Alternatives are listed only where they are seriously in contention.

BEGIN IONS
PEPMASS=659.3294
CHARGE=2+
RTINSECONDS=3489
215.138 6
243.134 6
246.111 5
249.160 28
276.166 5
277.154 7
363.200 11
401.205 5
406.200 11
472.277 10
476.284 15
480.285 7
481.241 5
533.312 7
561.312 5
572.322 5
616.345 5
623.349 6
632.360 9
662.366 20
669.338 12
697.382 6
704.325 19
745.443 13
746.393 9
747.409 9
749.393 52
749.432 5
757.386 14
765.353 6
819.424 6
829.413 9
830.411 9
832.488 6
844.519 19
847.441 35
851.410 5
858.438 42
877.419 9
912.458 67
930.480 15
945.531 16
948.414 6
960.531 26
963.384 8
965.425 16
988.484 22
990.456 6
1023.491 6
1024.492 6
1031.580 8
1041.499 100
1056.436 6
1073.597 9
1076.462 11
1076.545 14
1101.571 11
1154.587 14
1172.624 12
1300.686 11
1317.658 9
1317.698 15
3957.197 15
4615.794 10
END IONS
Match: YLEYSWISTR, probability 99%
Modifications: none | Matched intensity: 39% | Bond coverage: 8 of 9 | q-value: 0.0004 | Residues whose order the peaks leave open: T9-R10
Fragment annotation:
1041.50	y8
912.46	y7
749.39	y6
249.16	a2
662.37	y5
476.28	y4
1154.59	y9
406.20	b3
363.20	y3
1317.66	p
277.15	b2
1024.49	b8-18
1023.49	y8-18
276.17	y2

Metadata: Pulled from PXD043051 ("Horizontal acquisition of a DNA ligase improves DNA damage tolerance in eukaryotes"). This sample is of Adineta vaga origin. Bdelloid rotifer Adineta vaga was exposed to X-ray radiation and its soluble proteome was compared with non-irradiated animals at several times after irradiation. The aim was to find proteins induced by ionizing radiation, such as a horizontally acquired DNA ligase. Enzyme used for proteolysis: trypsin. Which instrument? timsTOF Pro.